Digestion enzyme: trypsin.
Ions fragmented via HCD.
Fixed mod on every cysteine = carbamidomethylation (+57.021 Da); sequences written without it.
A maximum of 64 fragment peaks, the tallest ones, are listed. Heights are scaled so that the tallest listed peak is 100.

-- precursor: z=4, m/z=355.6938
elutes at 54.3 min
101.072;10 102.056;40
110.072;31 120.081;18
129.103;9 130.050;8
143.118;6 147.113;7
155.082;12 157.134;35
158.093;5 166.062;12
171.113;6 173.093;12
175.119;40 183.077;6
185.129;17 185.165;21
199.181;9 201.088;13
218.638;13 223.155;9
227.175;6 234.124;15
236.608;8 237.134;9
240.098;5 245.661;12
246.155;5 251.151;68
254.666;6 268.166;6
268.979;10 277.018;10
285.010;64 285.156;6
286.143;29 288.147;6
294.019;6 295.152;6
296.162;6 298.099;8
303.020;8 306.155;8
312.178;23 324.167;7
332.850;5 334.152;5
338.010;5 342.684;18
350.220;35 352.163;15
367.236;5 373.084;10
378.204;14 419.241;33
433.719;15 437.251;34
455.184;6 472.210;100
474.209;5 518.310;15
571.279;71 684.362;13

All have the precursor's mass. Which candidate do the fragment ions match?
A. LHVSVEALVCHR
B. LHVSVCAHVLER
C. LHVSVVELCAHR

LHVSVEALVCHR (A).

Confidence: near certain
Ion assignments: [(102.06, "immonium E"), (110.07, "immonium H"), (157.13, "internal AL-CO"), (158.09, "y1-NH3"), (173.09, "internal EA-CO"), (175.12, "y1"), (183.08, "internal EA-H2O"), (185.13, "internal AL"), (201.09, "internal EA"), (223.16, "a2"), (236.61, "y3^2"), (237.13, "internal HV"), (251.15, "b2"), (286.14, "y4^2"), (295.15, "y2-NH3"), (298.10, "internal CH"), (306.16, "internal HVS-H2O"), (312.18, "y2"), (324.17, "internal HVS"), (342.68, "y5^2"), (350.22, "b3"), (378.20, "y6^2"), (419.24, "b4-H2O"), (433.72, "y7-H2O^2"), (437.25, "b4"), (455.18, "y3-NH3"), (472.21, "y3"), (518.31, "b5-H2O"), (571.28, "y4"), (684.36, "y5")]